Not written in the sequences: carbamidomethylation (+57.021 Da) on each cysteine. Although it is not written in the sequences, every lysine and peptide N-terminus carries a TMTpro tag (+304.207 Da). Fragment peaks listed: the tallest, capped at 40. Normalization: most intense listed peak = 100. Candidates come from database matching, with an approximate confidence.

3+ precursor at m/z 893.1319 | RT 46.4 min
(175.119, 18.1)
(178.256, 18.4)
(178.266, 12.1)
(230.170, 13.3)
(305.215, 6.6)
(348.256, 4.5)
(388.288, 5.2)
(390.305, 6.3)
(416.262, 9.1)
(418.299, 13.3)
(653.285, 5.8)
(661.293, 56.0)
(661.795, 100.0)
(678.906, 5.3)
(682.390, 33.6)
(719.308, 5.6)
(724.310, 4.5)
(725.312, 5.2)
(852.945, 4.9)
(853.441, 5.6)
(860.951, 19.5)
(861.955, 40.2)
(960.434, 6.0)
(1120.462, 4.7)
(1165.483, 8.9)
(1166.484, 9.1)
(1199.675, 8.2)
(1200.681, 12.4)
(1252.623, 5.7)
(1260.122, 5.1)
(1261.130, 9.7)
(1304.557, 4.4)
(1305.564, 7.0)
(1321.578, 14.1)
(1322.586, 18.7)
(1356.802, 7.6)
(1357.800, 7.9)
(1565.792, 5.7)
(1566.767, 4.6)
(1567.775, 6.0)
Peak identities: 175.119 (y1 +R), 724.310 (y5), 1321.578 (y10), 661.293 (y10^2+), 418.299 (b1 +I), 1356.802 (b6), 678.906 (b6^2+), 960.434 (y7-NH3), 1120.462 (y8-NH3), 1304.557 (y10-NH3), 390.305 (a1), 305.215 (cleaved tag), 1305.564 (y10-NH3 isotope), 1322.586 (y10 isotope), 1357.800 (b6 isotope)
Assignment: IYKLDDPSCPRPECYR - very likely
Modifications: only the fixed ones
Precursor error: +3.3 ppm
Protein's organism: Mus musculus
Precursor neutral mass: 2676.374 Da

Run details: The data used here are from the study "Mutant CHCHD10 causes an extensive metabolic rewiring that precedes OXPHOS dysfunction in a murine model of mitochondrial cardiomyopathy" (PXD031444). Source organism: Mus musculus. Sample details: material: heart. The protease used was trypsin. Data were collected with HCD fragmentation on Orbitrap Fusion Lumos.